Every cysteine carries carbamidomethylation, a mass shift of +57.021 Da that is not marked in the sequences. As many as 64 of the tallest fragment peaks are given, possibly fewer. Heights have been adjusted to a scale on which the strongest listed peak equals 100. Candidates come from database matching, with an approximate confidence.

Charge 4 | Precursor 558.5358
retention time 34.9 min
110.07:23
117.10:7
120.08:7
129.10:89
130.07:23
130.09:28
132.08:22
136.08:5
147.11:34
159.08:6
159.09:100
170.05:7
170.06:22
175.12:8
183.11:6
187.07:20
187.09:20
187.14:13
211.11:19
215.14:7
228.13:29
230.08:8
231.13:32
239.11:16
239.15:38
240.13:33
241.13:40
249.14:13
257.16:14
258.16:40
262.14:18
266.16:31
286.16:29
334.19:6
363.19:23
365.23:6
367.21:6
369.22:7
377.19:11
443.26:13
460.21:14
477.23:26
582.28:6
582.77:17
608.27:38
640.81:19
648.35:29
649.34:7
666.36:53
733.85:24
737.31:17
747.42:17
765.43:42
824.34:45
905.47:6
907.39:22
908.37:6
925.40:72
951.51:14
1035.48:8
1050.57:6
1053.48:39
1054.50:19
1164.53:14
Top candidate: KHTLGEVWVQKTSEMNTDK
Est. probability: 99%
Modified residues: none
Molecular formula: C96H155N27O32S
Theoretical neutral mass: 2230.1052 Da
Mass error: +4.0 ppm
Intensity explained: 74%
Interpreted peaks:
110.07:23 (Imm-H)
117.10:7 (?)
120.08:7 (?)
129.10:89 (y1-H2O)
130.07:23 (?)
130.09:28 (y1-NH3)
132.08:22 (?)
136.08:5 (?)
147.11:34 (y1)
159.08:6 (?)
159.09:100 (Imm-W)
170.05:7 (?)
170.06:22 (?)
175.12:8 (?)
183.11:6 (?)
187.07:20 (internal GE)
187.09:20 (?)
187.14:13 (internal TL-CO)
211.11:19 (?)
215.14:7 (internal TL)
228.13:29 (internal VQ)
230.08:8 (?)
231.13:32 (?)
239.11:16 (internal HT)
239.15:38 (?)
240.13:33 (?)
241.13:40 (?)
249.14:13 (b2-NH3)
257.16:14 (internal QK)
258.16:40 (internal VW-CO)
262.14:18 (y2)
266.16:31 (b2)
286.16:29 (internal VW)
334.19:6 (?)
363.19:23 (y3)
365.23:6 (?)
367.21:6 (b3)
369.22:7 (?)
377.19:11 (?)
443.26:13 (?)
460.21:14 (y4-NH3)
477.23:26 (y4)
582.28:6 (y10-H2O++)
582.77:17 (y10-NH3++)
608.27:38 (y5)
640.81:19 (y11++)
648.35:29 (b6-H2O)
649.34:7 (?)
666.36:53 (b6)
733.85:24 (y12++)
737.31:17 (y6)
747.42:17 (b7-H2O)
765.43:42 (b7)
824.34:45 (y7)
905.47:6 (?)
907.39:22 (y8-H2O)
908.37:6 (y8-NH3)
925.40:72 (y8)
951.51:14 (b8)
1035.48:8 (y9-H2O)
1050.57:6 (b9)
1053.48:39 (y9)
1054.50:19 (?)
1164.53:14 (y10-NH3)

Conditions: Species: Homo sapiens. Proteolytic enzyme: trypsin. Spectra were acquired by HCD fragmentation.